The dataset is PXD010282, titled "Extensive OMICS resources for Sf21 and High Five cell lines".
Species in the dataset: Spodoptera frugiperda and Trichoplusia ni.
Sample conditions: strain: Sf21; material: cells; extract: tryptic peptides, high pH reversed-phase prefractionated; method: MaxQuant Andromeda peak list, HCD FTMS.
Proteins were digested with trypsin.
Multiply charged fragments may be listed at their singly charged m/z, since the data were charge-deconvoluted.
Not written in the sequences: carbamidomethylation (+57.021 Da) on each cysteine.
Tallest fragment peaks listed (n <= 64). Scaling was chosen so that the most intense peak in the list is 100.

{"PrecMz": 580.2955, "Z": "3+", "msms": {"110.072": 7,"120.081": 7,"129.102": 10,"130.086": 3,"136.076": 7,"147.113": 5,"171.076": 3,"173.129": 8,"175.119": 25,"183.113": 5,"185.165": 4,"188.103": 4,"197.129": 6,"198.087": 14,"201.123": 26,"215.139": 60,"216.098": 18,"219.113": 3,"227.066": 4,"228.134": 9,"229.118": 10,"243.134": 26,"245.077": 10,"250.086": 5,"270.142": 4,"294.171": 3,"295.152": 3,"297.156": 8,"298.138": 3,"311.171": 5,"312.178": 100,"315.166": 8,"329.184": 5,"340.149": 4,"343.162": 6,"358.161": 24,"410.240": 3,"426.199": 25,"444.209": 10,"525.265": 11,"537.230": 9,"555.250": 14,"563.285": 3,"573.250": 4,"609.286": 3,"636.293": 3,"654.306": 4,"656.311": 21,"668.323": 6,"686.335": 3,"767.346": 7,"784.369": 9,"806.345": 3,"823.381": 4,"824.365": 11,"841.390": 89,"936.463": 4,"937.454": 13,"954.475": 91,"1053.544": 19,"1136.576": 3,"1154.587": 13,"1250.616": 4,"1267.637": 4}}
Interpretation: IEDLNTVLGQTQDHR (99%)
PTMs: none
Molecular formula: C72H119N23O27
Matched intensity: 82%
Bonds covered: 10 of 14
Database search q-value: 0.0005
Observed mass: 1737.865 Da
Residues whose order the peaks leave open: I1-E2, L4-N5, T11-D13
Fragment ions:
* 312.178 = y2
* 954.475 = y8
* 841.390 = y7
* 215.139 = a2
* 201.123 = internal TV
* 243.134 = b2
* 175.119 = y1
* 358.161 = b3
* 656.311 = y5
* 1053.544 = y9
* 216.098 = internal NT
* 198.087 = internal NT-H2O
* 1154.587 = y10
* 937.454 = y8-NH3
* 824.365 = y7-NH3
* 444.209 = internal DLNT
* 229.118 = internal DL
* 245.077 = internal ED
* 228.134 = internal LN
* 784.369 = y6
* 173.129 = internal TV-CO
* 297.156 = internal NTV-H2O
* 315.166 = internal NTV
* 110.072 = H immonium
* 767.346 = y6-NH3
* 343.162 = internal DLN
* 668.323 = b6-H2O
* 183.113 = internal TV-H2O
* 311.171 = internal LNT-H2O
* 329.184 = internal LNT
* 340.149 = b3-H2O
* 188.103 = internal NT-CO
* 823.381 = y7-H2O
* 227.066 = internal ED-H2O
* 936.463 = y8-H2O
* 1250.616 = y11-H2O
* 686.335 = b6
* 295.152 = y2-NH3
* 1136.576 = y10-H2O